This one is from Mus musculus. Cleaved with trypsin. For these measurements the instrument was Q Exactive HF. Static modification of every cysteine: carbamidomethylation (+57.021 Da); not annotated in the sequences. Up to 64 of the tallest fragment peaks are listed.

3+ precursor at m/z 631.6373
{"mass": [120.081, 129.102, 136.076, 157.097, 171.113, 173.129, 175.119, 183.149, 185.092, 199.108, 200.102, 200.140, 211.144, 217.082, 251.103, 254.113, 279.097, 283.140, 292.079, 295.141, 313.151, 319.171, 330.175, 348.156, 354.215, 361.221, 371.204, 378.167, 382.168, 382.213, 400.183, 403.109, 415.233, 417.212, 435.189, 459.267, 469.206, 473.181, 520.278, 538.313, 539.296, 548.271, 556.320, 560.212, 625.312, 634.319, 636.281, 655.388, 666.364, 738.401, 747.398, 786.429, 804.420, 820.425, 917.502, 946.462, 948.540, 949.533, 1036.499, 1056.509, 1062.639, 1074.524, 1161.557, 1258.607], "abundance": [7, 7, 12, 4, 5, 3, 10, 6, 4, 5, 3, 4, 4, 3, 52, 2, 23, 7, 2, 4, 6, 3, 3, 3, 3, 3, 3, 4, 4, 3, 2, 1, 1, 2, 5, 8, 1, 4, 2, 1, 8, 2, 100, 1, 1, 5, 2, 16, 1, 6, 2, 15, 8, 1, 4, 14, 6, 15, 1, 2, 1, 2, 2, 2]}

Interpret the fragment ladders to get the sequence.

The precursor ion (m/z 631.6373, charge 3+) has a neutral mass of 1891.890 Da.

y series read C-terminus first; origin at water plus a proton (19.018):
y1 175.119: +156.101 = R
y ion 459.267: +284.148 = a gap that fits Q + R (order open)
y ion 556.320: +97.053 = P
y ion 655.388: +99.068 = V
y ion 786.429: +131.041 = M
y ion 946.462: +160.033 = C(+57.02)
y ion 1074.524: +128.062 = Q
y ion 1161.557: +87.033 = S
y ion 1258.607: +97.050 = P
Gap from the last y ion to MH+: 634.29 = an unread stretch

Reading the b ions from the N-terminus, with a proton (1.007) as the start:
b2 279.097: +278.090 = a gap that fits D + Y, or F + M, or M + M(+15.99) (order open)
b3 378.167: +99.070 = V
b4 435.189: +57.022 = G
b5 548.271: +113.082 = L/I

b 548.271 plus y 1258.607 differs from the neutral mass plus two protons by 87.03 = S

Partial sequence: [278.090]VGLSPSQCMVP[284.148]R. Any L could be I.

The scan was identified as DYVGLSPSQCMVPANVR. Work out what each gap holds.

278.090: DY, 278.090 by calculation
284.148: ANV, 284.148 by calculation
Its calculated mass is 1891.892 Da, and the precursor gives 1891.890.

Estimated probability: 99%
Ion assignments: {"y5": 556.320, "a2": 251.103, "b2": 279.097, "y6": 655.388, "y7": 786.429, "y8": 946.462, "immonium Y": 136.076, "y1": 175.119, "y4": 459.267, "y5-NH3": 539.296, "int. PAN": 283.140, "int. VG-CO": 129.102, "int. PSQ": 313.151, "b4": 435.189, "int. GL": 171.113, "int. VG": 157.097, "int. SP": 185.092, "b3": 378.167, "int. PSQC": 473.181, "int. PSQ-H2O": 295.141, "y3-NH3": 371.204, "y10": 1161.557, "y9": 1074.524, "int. CM": 292.079, "b5": 548.271, "a5": 520.278, "y11": 1258.607, "int. SPSQ": 400.183}